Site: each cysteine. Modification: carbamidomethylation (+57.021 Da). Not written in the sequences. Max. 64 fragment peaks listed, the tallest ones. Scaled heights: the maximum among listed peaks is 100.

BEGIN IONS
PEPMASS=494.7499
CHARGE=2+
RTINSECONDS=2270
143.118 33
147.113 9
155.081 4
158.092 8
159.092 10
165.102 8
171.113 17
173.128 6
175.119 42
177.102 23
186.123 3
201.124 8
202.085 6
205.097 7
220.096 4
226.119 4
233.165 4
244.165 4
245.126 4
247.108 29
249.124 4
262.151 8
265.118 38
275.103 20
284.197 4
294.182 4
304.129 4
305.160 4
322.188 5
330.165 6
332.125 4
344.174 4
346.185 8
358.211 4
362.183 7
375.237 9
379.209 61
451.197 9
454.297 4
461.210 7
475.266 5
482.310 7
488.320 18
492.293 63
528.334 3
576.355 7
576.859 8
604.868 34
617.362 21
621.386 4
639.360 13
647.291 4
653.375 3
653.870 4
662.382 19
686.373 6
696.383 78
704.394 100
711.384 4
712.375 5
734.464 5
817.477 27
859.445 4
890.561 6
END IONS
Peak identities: 175.119: y1; 322.188: y2; 379.209: y3; 492.293: y4; 639.360: y5; 696.383: y6; 859.445: y7; 158.092: y1-NH3; 305.160: y2-NH3; 362.183: y3-NH3; 475.266: y4-NH3; 275.103: b2-H2O; 332.125: b3-H2O; 265.118: a2
Sequence: EYGFLGFR (99%)
Matched intensity: 39%
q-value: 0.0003
Order taken from the database: none
Probably mixed in: GLISEIISR, 2+, precursor 494.30. Ions: 171.113: b2; 262.151: y2; 284.197: b3; 375.237: y3; 488.320: y4; 617.362: y5; 704.394: y6; 817.477: y7

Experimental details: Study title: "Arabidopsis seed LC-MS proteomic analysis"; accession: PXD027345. The biological material was derived from Arabidopsis thaliana. Experimental condition: strain: Columbia-0; material: germinating seeds; genotype: wild type; extract: total protein, chloroform/methanol precipitation, tryptic digest. The protein sample was treated with trypsin for digestion. Measured on Q Exactive HF (HCD).